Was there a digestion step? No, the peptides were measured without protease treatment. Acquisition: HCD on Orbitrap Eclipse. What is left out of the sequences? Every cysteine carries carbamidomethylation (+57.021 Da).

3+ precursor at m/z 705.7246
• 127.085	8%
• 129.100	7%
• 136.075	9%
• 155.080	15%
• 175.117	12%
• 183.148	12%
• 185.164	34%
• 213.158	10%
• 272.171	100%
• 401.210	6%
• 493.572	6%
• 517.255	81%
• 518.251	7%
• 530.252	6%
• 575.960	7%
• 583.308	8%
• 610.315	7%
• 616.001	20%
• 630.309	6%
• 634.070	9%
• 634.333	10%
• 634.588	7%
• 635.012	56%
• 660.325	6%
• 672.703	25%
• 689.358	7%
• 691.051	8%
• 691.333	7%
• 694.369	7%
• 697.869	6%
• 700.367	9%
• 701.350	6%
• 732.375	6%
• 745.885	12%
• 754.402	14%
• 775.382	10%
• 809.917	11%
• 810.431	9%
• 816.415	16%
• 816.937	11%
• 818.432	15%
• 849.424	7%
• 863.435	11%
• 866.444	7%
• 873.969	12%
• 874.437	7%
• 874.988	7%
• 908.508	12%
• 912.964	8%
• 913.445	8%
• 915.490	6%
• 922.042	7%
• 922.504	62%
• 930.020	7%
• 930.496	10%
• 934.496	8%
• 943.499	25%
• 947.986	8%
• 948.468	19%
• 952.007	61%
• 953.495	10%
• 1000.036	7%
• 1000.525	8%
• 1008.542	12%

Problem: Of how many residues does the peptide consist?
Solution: Length: 18 residues.

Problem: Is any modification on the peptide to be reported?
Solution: None.

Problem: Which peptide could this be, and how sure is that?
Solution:
1. VLGPIQLQTPPRREEEPR (99%)

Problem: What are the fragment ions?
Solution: 272.171 [y2]; 922.504 [b16++]; 952.007 [y16++]; 185.164 [a2]; 672.703 [y17+++]; 943.499 [y16-NH3++]; 616.001 [y15+++]; 155.080 [internal GP]; 818.432 [y13++]; 754.402 [y12++]; 175.117 [y1]; 745.885 [y12-NH3++]; 1008.542 [y17++]; 809.917 [y13-NH3++]; 213.158 [b2]; 953.495 [y7-H2O]; 127.085 [internal GP-CO]; 583.308 [y9++]; 874.988 [y14++]; 689.358 [y11-NH3++]; 1000.036 [y17-NH3++]; 866.444 [y14-NH3++]; 697.869 [y11++]; 530.252 [y4]; 401.210 [y3]